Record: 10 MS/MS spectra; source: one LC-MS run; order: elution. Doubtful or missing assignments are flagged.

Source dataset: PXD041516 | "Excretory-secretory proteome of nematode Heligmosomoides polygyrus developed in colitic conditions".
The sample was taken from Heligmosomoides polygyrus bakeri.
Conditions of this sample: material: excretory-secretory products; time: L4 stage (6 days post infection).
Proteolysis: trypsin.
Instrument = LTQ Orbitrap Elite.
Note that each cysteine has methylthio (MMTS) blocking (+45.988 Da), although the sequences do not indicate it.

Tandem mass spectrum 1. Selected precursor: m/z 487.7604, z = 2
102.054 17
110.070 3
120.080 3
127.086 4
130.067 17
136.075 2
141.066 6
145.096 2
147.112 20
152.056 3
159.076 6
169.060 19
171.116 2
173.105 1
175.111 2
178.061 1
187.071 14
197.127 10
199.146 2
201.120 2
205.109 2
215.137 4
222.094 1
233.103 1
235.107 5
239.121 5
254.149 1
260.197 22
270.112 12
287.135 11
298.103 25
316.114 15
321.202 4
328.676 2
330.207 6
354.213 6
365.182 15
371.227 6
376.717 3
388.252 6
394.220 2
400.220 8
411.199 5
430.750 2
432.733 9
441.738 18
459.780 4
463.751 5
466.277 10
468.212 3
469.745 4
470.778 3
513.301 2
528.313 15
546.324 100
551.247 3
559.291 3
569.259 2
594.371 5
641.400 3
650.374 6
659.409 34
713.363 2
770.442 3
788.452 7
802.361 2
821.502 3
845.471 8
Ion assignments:
y1 147.112
y2 260.197
y3 388.252
y5 546.324
y6 659.409
y6++ 330.207
y7 788.452
y8 845.471
b2 187.071
b3 316.114
y3-NH3 371.227
y5-H2O 528.313
y6-H2O 641.400
y6-H2O++ 321.202
y7-H2O 770.442
b2-H2O 169.060
b3-H2O 298.103
b5-H2O 468.212
b6-H2O 569.259
a1 102.054
a2 159.076
internal GTQ 287.135
internal LGTQ 400.220
Suggested sequence: EGELGTQIK
Match probability: 99%
Modifications: none
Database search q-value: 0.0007
Measured neutral mass: 973.506 Da
Residues the ladder does not order: G5-T6

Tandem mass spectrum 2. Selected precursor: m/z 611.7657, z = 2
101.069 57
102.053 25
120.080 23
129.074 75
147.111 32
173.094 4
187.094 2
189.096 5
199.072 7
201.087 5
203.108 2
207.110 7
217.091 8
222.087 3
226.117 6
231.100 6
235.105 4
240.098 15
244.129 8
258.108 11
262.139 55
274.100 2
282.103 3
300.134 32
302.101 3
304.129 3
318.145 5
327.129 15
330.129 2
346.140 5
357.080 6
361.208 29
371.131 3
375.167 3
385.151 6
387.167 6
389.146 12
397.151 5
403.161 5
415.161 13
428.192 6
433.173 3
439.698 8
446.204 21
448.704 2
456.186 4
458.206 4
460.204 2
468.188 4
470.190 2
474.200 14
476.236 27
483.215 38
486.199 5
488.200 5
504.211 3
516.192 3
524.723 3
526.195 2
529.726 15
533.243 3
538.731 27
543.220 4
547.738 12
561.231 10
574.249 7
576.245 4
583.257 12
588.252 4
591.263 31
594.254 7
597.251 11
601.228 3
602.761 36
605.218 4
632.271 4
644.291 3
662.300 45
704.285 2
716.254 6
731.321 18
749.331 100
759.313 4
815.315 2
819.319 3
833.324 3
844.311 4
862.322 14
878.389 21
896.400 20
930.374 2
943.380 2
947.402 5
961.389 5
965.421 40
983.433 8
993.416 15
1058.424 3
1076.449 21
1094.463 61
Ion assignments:
y1 147.111
y2 262.139
y3 361.208
y4 476.236
y5 591.263
y6 662.300
y7 749.331
y7++ 375.167
y8 896.400
y8++ 448.704
y9 965.421
y9++ 483.215
y10 1094.463
y10++ 547.738
y11++ 583.257
b3 258.108
b4 327.129
b5 474.200
b6 561.231
b7 632.271
b9 862.322
b10 961.389
y2-H2O 244.129
y6-H2O 644.291
y7-H2O 731.321
y8-H2O 878.389
y8-H2O++ 439.698
y10-H2O 1076.449
y10-H2O++ 538.731
y11-H2O++ 574.249
b3-H2O 240.098
b5-H2O 456.186
b6-H2O 543.220
b9-H2O 844.311
b10-H2O 943.380
a2 101.069
a5 446.204
precursor-H2O++ 602.761
internal AE-CO 173.094
internal ES[-18.0106] 199.072
internal AE 201.087
internal ADD 302.101
internal S[-18.0106]FS 304.129
internal DDV 330.129
internal ES[-18.0106]F 346.140
internal ES[-18.0106]FS 433.173
F immonium 120.080
Suggested sequence: GAES[-18.0106]FSADDVDK
Match probability: 80%
Not ruled out: GAE[-18.0106]SFSADDVDK - 5%
Measured neutral mass: 1221.517 Da

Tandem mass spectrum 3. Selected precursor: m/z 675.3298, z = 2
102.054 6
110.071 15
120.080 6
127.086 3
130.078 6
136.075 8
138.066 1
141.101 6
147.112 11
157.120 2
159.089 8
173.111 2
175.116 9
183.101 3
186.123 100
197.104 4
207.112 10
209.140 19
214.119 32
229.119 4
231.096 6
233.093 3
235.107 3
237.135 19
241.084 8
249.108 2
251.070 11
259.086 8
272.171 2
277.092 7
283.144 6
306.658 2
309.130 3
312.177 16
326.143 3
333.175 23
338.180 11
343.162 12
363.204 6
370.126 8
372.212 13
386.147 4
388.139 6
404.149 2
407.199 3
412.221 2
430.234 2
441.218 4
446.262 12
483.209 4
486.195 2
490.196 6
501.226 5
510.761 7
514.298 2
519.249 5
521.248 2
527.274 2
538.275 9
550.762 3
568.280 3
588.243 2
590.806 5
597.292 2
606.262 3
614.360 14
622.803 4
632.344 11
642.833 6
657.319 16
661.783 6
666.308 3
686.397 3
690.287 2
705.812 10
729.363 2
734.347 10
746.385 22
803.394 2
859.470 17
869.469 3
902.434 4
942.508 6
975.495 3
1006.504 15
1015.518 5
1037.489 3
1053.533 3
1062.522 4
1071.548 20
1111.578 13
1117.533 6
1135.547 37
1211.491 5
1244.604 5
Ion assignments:
y1 147.112
y3 333.175
y4 446.262
y5 632.344
y6 746.385
y7 859.470
y7++ 430.234
y8 1006.504
y9 1135.547
y9++ 568.280
b2 214.119
b3 343.162
b4 490.196
y6-NH3 729.363
y8-CH4SO 942.508
y9-CH4SO 1071.548
y9-H2O 1117.533
a2 186.123
precursor-CH4SO++ 642.833
internal VE 229.119
E immonium 102.054
W immonium 159.089
Suggested sequence: NVEM[+15.9949]INWLGEK selected as M+1
Match probability: 90%
Modifications: oxidation on M4
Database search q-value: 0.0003
Measured neutral mass: 1348.645 Da (M+1 peak)
Residues the ladder does not order: N1-V2, G9-E10

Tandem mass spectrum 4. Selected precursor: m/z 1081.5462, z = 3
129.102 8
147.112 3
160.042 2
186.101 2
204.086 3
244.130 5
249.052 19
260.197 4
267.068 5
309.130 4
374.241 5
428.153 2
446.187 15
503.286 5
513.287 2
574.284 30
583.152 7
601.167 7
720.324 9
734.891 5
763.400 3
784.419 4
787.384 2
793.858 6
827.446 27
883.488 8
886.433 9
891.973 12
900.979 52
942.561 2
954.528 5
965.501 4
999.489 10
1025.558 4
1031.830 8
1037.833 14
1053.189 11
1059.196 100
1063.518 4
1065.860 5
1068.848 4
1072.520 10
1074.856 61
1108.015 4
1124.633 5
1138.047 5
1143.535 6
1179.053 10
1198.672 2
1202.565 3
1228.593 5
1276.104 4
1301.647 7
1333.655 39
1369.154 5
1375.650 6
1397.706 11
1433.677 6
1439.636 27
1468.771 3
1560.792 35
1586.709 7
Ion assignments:
y1 147.112
y2 260.197
y3 374.241
y4 503.286
y8 965.501
y12 1439.636
y12++ 720.324
y13 1586.709
y13++ 793.858
y19++ 1108.015
y20++ 1143.535
y21++ 1179.053
y22++ 1228.593
y24++ 1333.655
y25++ 1397.706
y27+++ 999.489
y28+++ 1037.833
b2 244.130
b4 446.187
b5 574.284
b7 784.419
b8 883.488
b9 954.528
b10 1025.558
b10++ 513.287
b11 1124.633
b14 1468.771
b14++ 734.891
b15++ 763.400
b16++ 827.446
b17++ 900.979
b21++ 1138.047
b22++ 1202.565
b23++ 1276.104
b25++ 1369.154
b26++ 1433.677
y1-H2O 129.102
b17-H2O++ 891.973
precursor-CH4SO+++ 1059.196
precursor-NH3+++ 1074.856
Suggested sequence: KDSDKPIVAAVTNEGKFPM[+15.9949]DDEFSVENLK selected as M+3
Match probability: 80%
Not ruled out: KDSDKPIVAAVTNEGKFP[+15.9949]MDDEFSVENLK selected as M+3 - 10%
Measured neutral mass: 3241.617 Da (M+3 peak)

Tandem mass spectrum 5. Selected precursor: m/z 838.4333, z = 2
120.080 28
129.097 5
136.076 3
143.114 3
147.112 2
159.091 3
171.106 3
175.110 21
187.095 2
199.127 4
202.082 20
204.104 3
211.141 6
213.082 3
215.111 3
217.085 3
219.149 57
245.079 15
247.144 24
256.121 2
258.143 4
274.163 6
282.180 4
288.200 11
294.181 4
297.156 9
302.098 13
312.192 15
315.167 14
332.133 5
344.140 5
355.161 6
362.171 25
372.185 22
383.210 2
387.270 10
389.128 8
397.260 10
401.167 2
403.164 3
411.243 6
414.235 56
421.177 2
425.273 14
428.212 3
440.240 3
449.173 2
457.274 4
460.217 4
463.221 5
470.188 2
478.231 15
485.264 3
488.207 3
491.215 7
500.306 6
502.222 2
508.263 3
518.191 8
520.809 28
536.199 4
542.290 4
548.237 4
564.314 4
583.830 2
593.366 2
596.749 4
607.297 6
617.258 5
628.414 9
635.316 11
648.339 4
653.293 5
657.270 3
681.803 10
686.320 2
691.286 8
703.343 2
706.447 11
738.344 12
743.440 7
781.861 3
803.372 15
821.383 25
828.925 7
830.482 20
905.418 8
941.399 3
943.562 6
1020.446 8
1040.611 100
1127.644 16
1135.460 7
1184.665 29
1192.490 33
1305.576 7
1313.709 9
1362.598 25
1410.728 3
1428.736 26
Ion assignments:
y2 288.200
y3 387.270
y5 628.414
y6 743.440
y7 830.482
y8 943.562
y9 1040.611
y9++ 520.809
y10 1127.644
y11 1184.665
y12 1313.709
y13 1428.736
b2 247.144
b3 362.171
b4 491.215
b5 548.237
y11-H2O++ 583.830
y13-H2O 1410.728
b6-H2O 617.258
a2 219.149
a4 463.221
precursor-H2O++ 828.925
internal DE 245.079
internal DEG 302.098
internal DEGS 389.128
internal VDEG 401.167
F immonium 120.080
Suggested sequence: FVDEGSPLSDQIVLR selected as M+1
Match probability: 90%
Modifications: none
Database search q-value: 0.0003
Measured neutral mass: 1674.852 Da (M+1 peak)
Residues the ladder does not order: F1-V2, Q11-I12, L14-R15

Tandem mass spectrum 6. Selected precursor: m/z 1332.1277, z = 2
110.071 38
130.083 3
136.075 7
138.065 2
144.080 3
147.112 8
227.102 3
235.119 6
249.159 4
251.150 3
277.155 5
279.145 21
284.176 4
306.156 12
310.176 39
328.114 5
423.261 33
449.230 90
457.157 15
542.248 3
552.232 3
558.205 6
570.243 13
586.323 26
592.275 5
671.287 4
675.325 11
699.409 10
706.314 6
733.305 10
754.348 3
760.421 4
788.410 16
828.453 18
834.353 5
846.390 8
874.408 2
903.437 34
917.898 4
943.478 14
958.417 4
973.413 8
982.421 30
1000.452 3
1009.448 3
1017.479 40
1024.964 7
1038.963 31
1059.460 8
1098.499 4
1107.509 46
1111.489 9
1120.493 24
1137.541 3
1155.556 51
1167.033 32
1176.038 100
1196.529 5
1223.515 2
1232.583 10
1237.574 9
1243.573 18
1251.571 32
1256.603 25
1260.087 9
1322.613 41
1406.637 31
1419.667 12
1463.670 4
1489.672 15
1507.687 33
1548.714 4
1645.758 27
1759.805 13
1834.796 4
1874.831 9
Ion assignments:
y1 147.112
y2 310.176
y3 423.261
y10 1155.556
y11 1256.603
y15 1645.758
b9 1017.479
b13 1406.637
b14 1507.687
b14++ 754.348
b17++ 903.437
b21++ 1120.493
y10-H2O 1137.541
b9-NH3 1000.452
b14-H2O 1489.672
b21-H2O++ 1111.489
precursor-H2O++ 1322.613
Y immonium 136.075
Suggested sequence: ERPTGILCTFGGQTALNCAVDLYK selected as M+1
Match probability: 30%
Not ruled out: none of these - 70%
Measured neutral mass: 2662.241 Da (M+1 peak)

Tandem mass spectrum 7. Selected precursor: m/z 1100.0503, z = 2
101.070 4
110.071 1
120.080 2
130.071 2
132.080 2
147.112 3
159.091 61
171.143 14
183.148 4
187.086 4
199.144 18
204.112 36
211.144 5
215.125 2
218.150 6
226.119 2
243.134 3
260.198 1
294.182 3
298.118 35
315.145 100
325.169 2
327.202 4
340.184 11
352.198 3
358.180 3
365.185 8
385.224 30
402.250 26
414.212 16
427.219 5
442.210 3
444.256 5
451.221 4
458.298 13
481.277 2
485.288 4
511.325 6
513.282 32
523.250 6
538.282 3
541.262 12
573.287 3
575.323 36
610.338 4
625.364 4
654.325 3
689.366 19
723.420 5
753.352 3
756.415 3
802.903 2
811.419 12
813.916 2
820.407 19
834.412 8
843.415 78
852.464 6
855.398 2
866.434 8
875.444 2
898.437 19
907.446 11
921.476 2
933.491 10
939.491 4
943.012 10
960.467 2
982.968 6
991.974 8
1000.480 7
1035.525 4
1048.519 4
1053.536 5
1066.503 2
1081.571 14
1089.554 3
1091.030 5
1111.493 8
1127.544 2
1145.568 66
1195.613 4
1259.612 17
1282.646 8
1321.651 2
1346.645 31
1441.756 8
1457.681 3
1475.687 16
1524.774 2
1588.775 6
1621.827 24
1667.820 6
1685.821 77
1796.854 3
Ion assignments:
y1 147.112
y2 218.150
y3 365.185
y5 575.323
y6 689.366
y7 820.407
y8 933.491
y9 1048.519
y10 1145.568
y10++ 573.287
y11 1259.612
y12 1346.645
y13 1475.687
y14 1588.775
y15 1685.821
y15++ 843.415
y16++ 907.446
y17++ 1000.480
b2 199.144
b3 385.224
b4 513.282
b5 610.338
b6 723.420
b7 852.464
b8 939.491
b9 1053.536
y5-CH4SO 511.325
y6-CH4SO 625.364
y10-CH4SO 1081.571
y11-CH4SO 1195.613
y12-CH4SO 1282.646
y13-H2O 1457.681
y14-CH4SO 1524.774
y15-CH4SO 1621.827
y15-H2O 1667.820
y15-CH4SO++ 811.419
y15-H2O++ 834.412
y16-NH3 1796.854
y16-CH4SO++ 875.444
y16-H2O++ 898.437
y17-NH3++ 991.974
b8-H2O 921.476
b9-H2O 1035.525
a4 485.288
precursor-NH3++ 1091.030
internal PL-CO 183.148
internal PL 211.144
internal QP 226.119
internal LE 243.134
internal WQ 315.145
internal PLE 340.184
internal PLM[+15.9949] 358.180
internal VWQ 414.212
internal PLES 427.219
internal PLESN 541.262
Q immonium 101.070
W immonium 159.091
Suggested sequence: VVWQPLESNPDIMNPLM[+15.9949]AK selected as M+1
Match probability: 98%
Modifications: oxidation on M17
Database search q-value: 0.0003
Measured neutral mass: 2198.086 Da (M+1 peak)
Residues the ladder does not order: P15-L16

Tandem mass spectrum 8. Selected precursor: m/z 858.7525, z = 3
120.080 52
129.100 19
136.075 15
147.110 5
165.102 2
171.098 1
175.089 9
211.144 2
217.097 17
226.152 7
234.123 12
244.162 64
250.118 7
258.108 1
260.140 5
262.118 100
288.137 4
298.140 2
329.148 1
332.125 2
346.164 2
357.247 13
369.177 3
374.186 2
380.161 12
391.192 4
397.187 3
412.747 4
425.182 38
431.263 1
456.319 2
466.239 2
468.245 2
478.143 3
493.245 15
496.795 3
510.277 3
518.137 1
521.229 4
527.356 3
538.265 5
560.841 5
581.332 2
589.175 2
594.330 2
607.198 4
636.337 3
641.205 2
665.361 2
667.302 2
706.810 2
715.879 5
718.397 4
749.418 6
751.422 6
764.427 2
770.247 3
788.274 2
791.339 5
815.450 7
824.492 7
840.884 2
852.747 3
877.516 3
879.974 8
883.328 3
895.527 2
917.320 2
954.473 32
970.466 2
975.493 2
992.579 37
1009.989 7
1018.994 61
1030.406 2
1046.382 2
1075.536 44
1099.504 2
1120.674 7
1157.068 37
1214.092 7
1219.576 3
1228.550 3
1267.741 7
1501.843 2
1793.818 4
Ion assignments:
y1 147.110
y2 244.162
y3 357.247
y4 456.319
y5 527.356
y8 824.492
y8++ 412.747
y9 895.527
y10 992.579
y10++ 496.795
y11 1120.674
y11++ 560.841
y12 1267.741
y14 1501.843
y14++ 751.422
y15++ 815.450
y16++ 879.974
y17++ 954.473
y18++ 1018.994
y19++ 1075.536
y20++ 1157.068
y21++ 1214.092
b2 262.118
b3 425.182
b4 538.265
b5 667.302
y9-H2O 877.516
y18-H2O++ 1009.989
a2 234.123
a3 397.187
precursor-H2O+++ 852.747
internal LP 211.144
internal EQ 258.108
internal PAE 298.140
internal EQA 329.148
internal APAE 369.177
internal PAEAV 468.245
internal CEQA 478.143
internal PAEAVL 581.332
F immonium 120.080
Y immonium 136.075
Suggested sequence: FNYLECEQAYFKPAPAEAVLPK
Match probability: 99%
Modifications: only the fixed ones
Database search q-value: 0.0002
Measured neutral mass: 2573.236 Da
Residues the ladder does not order: A9-Y10, P15-E17

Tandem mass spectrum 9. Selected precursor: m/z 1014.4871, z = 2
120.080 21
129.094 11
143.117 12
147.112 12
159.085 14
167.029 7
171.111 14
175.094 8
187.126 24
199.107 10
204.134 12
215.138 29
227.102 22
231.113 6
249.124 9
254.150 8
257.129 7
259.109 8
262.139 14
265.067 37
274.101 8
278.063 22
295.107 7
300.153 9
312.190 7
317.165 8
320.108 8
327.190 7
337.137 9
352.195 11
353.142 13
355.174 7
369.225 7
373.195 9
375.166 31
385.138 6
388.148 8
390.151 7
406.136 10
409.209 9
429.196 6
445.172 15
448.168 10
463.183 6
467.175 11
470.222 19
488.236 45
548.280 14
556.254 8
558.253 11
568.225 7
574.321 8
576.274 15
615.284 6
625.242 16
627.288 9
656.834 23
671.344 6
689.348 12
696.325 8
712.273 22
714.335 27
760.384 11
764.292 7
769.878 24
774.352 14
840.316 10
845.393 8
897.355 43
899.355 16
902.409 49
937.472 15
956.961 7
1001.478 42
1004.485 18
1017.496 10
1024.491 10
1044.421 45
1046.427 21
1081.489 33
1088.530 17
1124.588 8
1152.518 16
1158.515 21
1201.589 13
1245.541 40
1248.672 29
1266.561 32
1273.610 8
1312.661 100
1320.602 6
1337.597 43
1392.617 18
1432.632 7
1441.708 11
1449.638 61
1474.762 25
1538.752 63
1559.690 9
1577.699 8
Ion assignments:
y1 147.112
y2 262.139
y3 409.209
y4 556.254
y5 627.288
y6 774.352
y7 845.393
y8 902.409
y9 1001.478
y12 1312.661
y12++ 656.834
y13 1441.708
y14 1538.752
y14++ 769.878
y18++ 956.961
b2 215.138
b5 488.236
b7 714.335
b11 1124.588
y12-CH4SO 1248.672
y14-CH4SO 1474.762
b3-H2O 254.150
b5-H2O 470.222
b7-H2O 696.325
precursor-H2O++ 1004.485
internal PTI 312.190
F immonium 120.080
Suggested sequence: LTGTDPEPTIVGAFAM[+15.9949]FDK selected as M+2
Match probability: 90%
Modifications: oxidation on M16
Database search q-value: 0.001
Measured neutral mass: 2026.960 Da (M+2 peak)
Residues the ladder does not order: G3-D5, P8-I10

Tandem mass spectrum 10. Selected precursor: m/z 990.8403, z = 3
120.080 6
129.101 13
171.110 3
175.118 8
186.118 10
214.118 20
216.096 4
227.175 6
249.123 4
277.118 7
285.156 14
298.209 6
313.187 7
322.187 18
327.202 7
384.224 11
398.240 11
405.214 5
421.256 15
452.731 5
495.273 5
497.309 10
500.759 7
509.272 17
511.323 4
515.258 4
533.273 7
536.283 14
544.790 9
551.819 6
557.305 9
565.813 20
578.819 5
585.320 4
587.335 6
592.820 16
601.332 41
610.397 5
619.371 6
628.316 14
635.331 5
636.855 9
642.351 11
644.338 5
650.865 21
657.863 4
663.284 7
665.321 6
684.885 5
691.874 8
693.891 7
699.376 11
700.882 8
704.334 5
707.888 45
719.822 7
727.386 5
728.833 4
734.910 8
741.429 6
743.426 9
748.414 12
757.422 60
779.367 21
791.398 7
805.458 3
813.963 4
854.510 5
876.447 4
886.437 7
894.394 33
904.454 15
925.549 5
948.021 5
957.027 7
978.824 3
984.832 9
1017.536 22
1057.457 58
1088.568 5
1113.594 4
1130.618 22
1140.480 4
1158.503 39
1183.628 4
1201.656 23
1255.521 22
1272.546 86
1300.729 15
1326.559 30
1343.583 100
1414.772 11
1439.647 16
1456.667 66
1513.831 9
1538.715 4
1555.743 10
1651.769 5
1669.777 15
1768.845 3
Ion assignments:
y1 175.118
y2 322.187
y3 421.256
y4 536.283
y5 665.321
y6 779.367
y7 894.394
y8 1057.457
y9 1158.503
y10 1272.546
y11 1343.583
y12 1456.667
y12++ 728.833
y13 1555.743
y14 1669.777
y15 1768.845
b2 277.118
b3 405.214
b4 533.273
b6 704.334
b8 904.454
b8++ 452.731
b9 1017.536
b9++ 509.272
b10 1130.618
b10++ 565.813
b11 1201.656
b11++ 601.332
b12 1300.729
b12++ 650.865
b13 1414.772
b13++ 707.888
b14 1513.831
b14++ 757.422
b15++ 813.963
b18++ 957.027
y10-NH3 1255.521
y11-NH3 1326.559
y11-H2O++ 663.284
y12-NH3 1439.647
y13-NH3 1538.715
y14-H2O 1651.769
b4-H2O 515.258
b8-H2O 886.437
b9-NH3++ 500.759
b10-NH3 1113.594
b10-NH3++ 557.305
b11-NH3++ 592.820
b12-NH3++ 642.351
b13-NH3++ 699.376
b14-H2O++ 748.414
b15-NH3++ 805.458
b18-H2O++ 948.021
a2 249.123
precursor-NH3+++ 984.832
internal VN 214.118
internal NT 216.096
internal IL 227.175
internal AVN 285.156
internal VNV 313.187
internal NVL 327.202
internal AVNV 384.224
internal LAVN 398.240
F immonium 120.080
Suggested sequence: FEKQGNSILLAVNVLANTYDNEDVFR selected as M+1
Match probability: 99%
Modifications: none
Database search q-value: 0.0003
Measured neutral mass: 2969.499 Da (M+1 peak)
Residues the ladder does not order: F1-E2, G5-N6, S7-I8